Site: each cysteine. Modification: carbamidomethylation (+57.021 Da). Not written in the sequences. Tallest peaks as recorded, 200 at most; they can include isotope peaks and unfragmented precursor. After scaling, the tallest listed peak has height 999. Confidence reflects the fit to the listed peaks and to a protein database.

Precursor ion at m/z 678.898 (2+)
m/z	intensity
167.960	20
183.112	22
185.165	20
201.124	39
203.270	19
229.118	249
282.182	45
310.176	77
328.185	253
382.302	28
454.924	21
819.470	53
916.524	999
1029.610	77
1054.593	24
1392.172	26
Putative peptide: EVVIPTAYIVPR [fairly confident, 90%]
Formula: C64H105N15O17
Backbone bonds with an ion: 4 of 11
Measured neutral mass: 1355.781 Da
Residues the ladder does not order: E1-V2, T6-R12
Peak labels:
mz,ion
819.470,y7
916.524,y8
1029.610,y9
229.118,b2
328.185,b3
310.176,b3-H2O
201.124,a2

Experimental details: Derived from Flavobacterium johnsoniae. The sample: strain: CJ1827 (streptomycin-resistant derivative of ATCC 17061); material: cell lysate; medium: Casitone Yeast Extract (CYE); extract: anti-GFP co-immunoprecipitation after DSSO cross-linking. The digestion used trypsin. Measured on Q Exactive Plus. Fragment m/z values are singly charged equivalents where a charge could be assigned, and as recorded otherwise.